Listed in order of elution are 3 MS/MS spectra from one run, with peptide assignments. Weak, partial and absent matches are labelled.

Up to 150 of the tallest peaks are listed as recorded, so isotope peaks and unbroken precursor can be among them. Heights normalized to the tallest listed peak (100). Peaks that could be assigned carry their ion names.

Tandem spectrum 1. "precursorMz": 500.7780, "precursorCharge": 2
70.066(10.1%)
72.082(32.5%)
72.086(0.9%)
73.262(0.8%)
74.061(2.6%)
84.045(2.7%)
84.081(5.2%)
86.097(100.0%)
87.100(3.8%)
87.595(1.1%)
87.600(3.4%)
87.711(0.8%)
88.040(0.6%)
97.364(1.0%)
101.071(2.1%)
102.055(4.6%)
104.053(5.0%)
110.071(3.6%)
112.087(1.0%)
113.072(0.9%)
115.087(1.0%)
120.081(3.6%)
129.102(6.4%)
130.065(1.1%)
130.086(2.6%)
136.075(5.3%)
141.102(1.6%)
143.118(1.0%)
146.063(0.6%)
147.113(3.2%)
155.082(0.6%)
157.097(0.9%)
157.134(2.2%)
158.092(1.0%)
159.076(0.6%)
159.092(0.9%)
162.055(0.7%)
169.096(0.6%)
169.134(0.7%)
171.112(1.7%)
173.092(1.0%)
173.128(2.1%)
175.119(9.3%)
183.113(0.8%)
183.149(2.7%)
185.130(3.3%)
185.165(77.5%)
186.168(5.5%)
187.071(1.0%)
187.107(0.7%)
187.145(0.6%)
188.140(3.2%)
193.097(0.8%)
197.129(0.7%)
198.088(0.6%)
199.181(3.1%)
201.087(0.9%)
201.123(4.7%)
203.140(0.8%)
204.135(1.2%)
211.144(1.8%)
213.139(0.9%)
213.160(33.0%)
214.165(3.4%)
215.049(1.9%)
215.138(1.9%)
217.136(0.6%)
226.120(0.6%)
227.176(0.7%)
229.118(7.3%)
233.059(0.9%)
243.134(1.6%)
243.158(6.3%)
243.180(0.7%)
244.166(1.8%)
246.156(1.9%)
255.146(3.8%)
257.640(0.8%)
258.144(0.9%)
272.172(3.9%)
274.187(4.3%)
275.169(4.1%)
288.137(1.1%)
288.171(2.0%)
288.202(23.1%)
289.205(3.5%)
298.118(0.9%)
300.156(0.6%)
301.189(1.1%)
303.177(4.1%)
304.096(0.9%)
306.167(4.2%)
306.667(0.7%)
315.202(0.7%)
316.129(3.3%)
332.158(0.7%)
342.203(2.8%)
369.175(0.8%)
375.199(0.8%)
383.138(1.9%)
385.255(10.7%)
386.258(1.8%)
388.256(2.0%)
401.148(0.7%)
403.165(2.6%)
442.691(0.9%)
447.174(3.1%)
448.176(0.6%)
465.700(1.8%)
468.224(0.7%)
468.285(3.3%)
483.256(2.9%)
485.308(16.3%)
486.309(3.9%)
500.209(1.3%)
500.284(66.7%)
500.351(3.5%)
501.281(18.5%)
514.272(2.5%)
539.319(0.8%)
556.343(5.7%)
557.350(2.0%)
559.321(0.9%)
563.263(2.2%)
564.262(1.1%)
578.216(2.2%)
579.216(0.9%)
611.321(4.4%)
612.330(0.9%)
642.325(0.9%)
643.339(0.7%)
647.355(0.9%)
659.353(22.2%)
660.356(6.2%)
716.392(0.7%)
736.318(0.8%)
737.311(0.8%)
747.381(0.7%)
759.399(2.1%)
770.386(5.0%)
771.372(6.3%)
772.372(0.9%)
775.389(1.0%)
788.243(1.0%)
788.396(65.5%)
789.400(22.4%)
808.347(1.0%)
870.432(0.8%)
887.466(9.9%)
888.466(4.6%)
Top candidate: unassigned

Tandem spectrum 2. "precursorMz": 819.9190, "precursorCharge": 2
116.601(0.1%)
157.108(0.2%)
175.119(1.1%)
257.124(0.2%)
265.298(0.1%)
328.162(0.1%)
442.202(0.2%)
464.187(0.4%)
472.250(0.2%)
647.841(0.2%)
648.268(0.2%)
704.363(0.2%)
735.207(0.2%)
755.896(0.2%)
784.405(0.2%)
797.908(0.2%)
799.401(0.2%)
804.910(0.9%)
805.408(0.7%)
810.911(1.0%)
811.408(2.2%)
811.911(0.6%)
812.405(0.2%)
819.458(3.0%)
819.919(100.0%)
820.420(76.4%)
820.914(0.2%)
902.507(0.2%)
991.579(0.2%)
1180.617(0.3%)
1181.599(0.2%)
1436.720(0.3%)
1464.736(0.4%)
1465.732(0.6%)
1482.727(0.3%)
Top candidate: unassigned

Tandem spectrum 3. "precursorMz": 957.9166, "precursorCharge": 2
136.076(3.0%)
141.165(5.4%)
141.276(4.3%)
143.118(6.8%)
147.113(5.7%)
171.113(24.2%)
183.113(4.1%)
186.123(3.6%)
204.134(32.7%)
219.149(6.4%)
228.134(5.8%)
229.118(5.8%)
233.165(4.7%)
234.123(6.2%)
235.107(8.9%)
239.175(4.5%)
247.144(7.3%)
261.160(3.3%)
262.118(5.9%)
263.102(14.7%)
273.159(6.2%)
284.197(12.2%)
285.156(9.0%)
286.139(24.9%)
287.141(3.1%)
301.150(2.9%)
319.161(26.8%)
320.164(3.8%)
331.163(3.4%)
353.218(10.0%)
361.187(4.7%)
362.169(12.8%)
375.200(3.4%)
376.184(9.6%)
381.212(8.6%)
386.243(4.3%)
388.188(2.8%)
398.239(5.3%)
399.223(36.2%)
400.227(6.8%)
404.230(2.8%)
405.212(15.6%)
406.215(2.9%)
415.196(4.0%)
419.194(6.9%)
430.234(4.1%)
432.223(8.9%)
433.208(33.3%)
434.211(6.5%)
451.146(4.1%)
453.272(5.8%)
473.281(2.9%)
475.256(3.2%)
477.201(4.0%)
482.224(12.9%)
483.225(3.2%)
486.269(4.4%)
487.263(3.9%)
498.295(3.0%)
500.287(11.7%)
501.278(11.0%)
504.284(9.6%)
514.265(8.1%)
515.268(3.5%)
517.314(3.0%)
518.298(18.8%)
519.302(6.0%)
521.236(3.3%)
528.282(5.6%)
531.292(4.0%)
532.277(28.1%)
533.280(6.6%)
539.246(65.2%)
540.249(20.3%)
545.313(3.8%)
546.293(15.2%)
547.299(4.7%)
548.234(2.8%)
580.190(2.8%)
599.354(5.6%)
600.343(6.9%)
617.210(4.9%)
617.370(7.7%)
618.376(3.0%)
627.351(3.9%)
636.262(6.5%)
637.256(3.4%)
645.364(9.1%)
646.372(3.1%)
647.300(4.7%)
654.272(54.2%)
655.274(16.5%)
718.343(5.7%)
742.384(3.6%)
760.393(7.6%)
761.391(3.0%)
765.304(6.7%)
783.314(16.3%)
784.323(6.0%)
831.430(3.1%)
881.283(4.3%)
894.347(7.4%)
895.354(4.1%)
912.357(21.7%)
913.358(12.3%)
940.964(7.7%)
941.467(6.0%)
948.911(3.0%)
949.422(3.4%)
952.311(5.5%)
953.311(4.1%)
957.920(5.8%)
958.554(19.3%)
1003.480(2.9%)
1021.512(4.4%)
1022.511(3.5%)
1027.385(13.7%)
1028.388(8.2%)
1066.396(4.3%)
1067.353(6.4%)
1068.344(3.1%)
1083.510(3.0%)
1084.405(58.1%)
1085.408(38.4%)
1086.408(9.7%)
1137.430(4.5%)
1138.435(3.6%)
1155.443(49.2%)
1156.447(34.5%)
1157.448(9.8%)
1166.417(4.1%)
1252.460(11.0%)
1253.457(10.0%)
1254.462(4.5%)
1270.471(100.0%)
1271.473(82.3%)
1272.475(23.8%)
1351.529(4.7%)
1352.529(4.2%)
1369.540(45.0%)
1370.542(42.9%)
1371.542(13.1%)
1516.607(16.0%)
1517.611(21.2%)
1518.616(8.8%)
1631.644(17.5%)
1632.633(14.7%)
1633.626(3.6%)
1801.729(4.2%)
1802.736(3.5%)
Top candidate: no confident match
Seems to contain ions of: IGLNFVDAGDEEDGYDGK, 2+, precursor 957.42. Ions: 147.113 y1, 171.113 b2, 204.134 y2, 284.197 b3, 319.161 y3, 398.239 b4, 482.224 y4, 539.246 y5, 654.272 y6, 783.314 y7, 912.357 y8, 1027.385 y9, 1084.405 y10, 1155.443 y11, 1270.471 y12, 1369.540 y13, 1516.607 y14

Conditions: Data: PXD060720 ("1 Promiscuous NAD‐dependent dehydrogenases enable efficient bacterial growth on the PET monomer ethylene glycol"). The sample was taken from Paracoccus denitrificans SD1. Experimental condition: material: cells. The digestion used trypsin. The spectra come from Orbitrap Exploris 480, and fragmentation was by HCD.